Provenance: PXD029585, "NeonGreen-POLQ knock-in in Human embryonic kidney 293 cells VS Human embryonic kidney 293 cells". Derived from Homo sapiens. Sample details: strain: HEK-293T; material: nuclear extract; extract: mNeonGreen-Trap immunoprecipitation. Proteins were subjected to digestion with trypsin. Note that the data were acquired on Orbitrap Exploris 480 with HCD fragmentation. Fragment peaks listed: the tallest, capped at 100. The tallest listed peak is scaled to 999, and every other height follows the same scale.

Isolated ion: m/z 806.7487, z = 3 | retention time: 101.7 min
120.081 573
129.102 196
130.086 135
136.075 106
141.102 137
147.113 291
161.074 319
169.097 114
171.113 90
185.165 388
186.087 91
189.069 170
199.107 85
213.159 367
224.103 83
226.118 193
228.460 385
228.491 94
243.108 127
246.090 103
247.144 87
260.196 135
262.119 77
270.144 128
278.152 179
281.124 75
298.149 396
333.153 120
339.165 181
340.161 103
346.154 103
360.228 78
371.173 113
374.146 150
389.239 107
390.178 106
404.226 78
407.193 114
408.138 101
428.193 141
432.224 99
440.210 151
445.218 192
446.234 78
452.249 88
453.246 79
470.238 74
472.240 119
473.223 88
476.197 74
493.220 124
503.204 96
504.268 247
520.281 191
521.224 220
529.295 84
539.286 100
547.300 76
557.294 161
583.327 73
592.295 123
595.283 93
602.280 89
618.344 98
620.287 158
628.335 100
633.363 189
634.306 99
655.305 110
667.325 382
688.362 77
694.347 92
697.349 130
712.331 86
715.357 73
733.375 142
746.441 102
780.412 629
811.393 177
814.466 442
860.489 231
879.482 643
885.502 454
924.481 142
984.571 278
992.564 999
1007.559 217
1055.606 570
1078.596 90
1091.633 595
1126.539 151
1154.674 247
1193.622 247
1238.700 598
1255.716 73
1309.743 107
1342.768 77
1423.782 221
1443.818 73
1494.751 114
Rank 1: VLSGDPQNLSDVDAFNLLLEMK (0.99)
Elemental formula: C106H172N26O36S; Calculated monoisotopic mass: 2417.2148 Da; Protein match: TraB domain-containing protein (TRABD, Q9H4I3); Position in protein: 29-50; Precursor neutral mass: 2417.224 Da; Order taken from the database: V1-L2, S3-D5, P6-Q7, S10-D11
What each peak is:
y1 147.113
y2 278.152
y3 407.193
y4 520.281
y5 633.363
y6 746.441
y7 860.489
y8 1007.559
y9 1078.596
y10 1193.622
y13 1494.751
b2 213.159
b5 472.240
b7 697.349
b8 811.393
b9 924.481
b11 1126.539
y1-H2O 129.102
y1-NH3 130.086
a2 185.165
int(AFN) 333.153
int(PQN) 340.161
int(PQNL) 453.246
int(PQNLSD) 655.305
Imm-F 120.081
Probably co-isolated: GMGGAFVLVLYDEIK [z=2] - b2 189.069, b3 246.090, y2 260.196, b5 374.146, y3 389.239, y4 504.268, b7 620.287, y5 667.325, y6 780.412, y7 879.482, y8 992.564, y9 1091.633, y10 1238.700, y11 1309.743, y13 1423.782